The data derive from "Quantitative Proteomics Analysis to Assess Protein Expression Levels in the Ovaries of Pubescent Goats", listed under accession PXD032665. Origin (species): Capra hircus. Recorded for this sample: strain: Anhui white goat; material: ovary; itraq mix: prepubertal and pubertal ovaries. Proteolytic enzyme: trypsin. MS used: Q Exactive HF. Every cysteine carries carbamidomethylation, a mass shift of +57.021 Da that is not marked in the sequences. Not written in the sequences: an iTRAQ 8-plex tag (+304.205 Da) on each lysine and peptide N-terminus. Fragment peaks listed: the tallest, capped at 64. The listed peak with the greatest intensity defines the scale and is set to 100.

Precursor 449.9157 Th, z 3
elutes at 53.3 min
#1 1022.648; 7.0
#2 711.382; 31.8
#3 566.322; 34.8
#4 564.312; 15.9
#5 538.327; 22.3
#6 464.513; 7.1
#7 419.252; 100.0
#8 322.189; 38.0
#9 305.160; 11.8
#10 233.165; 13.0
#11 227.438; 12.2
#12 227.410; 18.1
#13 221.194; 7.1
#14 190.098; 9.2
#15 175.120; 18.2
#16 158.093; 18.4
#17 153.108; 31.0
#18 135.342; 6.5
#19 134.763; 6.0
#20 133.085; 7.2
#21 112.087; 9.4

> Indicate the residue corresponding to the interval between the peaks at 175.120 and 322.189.
The peaks are 147.069 apart, matching phenylalanine (F) with residue mass 147.068.

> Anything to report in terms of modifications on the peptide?
No modifications to list.

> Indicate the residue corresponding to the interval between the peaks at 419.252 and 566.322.
The spacing of 147.070 matches phenylalanine (F), whose residue mass is 147.068.

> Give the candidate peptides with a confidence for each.
NFAFLEFR (0.99)

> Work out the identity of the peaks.
112.087  imm(R-NH3)
158.093  y1-NH3
175.120  y1
305.160  y2-NH3
322.189  y2
419.252  b1
538.327  a2
564.312  y4
566.322  b2
711.382  y5

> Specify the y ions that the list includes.
y1, y2, y4 and y5.

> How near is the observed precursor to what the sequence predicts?
The calculated m/z equals 449.9169; accordingly, the error equals -2.7 ppm.

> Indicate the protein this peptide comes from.
Splicing factor U2AF subunit (A0A8C2RLA7), residues 170 to 177; the same sequence is also encoded elsewhere (other genes: 1).

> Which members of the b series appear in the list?
b1 and b2.